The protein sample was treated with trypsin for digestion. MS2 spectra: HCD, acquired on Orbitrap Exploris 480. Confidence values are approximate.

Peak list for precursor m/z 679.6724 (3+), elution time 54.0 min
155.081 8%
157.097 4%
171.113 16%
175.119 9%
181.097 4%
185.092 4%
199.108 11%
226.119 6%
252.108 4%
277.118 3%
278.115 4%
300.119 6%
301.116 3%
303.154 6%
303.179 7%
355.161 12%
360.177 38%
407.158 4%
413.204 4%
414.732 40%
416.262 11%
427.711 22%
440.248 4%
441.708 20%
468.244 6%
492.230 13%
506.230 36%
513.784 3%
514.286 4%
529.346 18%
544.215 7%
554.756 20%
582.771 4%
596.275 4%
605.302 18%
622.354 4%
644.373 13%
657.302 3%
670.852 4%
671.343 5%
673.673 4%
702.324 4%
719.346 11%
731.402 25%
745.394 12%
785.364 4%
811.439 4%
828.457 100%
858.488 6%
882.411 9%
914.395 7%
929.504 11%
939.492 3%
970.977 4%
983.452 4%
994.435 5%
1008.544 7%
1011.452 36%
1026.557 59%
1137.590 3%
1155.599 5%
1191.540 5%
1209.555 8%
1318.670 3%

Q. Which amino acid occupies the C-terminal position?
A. Residue: arginine (R).

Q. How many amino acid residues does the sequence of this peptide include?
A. A total of 19 residues.

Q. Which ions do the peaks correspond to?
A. 175.119 [y1+ +R], 303.179 [y3+ +GA], 416.262 [y4+ +I], 529.346 [y5+ +L], 644.373 [y6+ +D], 731.402 [y7+ +S], 828.457 [y8+ +P], 414.732 [y8++], 929.504 [y9+ +T], 1026.557 [y10+ +P], 513.784 [y10++], 1155.599 [y11+ +E], 1318.670 [y12+ +Y], 155.081 [b2+ +PG], 226.119 [b3+ +A], 355.161 [b4+ +E], 468.244 [b5+ +I], 605.302 [b6+ +H], 303.154 [b6++], 719.346 [b7+ +N], 360.177 [b7++], 882.411 [b8+ +Y], 441.708 [b8++], 1011.452 [b9+ +E], 506.230 [b9++], 554.756 [b10++ +P], 1209.555 [b11+ +T], 1008.544 [y10-H2O+], 1137.590 [y11-H2O+], 702.324 [b7-NH3+], 1191.540 [b11-H2O+], 596.275 [b11-H2O++], 440.248 [a5+], 983.452 [a9+], 673.673 [prec-H2O+++], 157.097 [internal PS-CO], 171.113 [internal IG], 181.097 [internal PT-H2O], 185.092 [internal PS], 199.108 [internal PT], 252.108 [internal HN], 278.115 [internal NY], 300.119 [internal PSD], 407.158 [internal NYE], 413.204 [internal PSDL], 544.215 [internal HNYE], 514.286 [y10++ iso1]

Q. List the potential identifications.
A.
  PGAEIHNYEPTPSDLIGAR	secure, 99%

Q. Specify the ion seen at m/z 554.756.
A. m/z 554.756 is labelled b10++, which refers to the first 10 residues (PGAEIHNYEP), charge 2+.

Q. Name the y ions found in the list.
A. y1, y3, y4, y5, y6, y7, y8, y9, y10, y11 and y12.

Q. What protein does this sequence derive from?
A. Periplasmic solute binding protein (Pden_1259, A1B1H0), residues 60 to 78.

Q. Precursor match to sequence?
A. That is an error of -0.5 ppm, since the calculated m/z is 679.6727.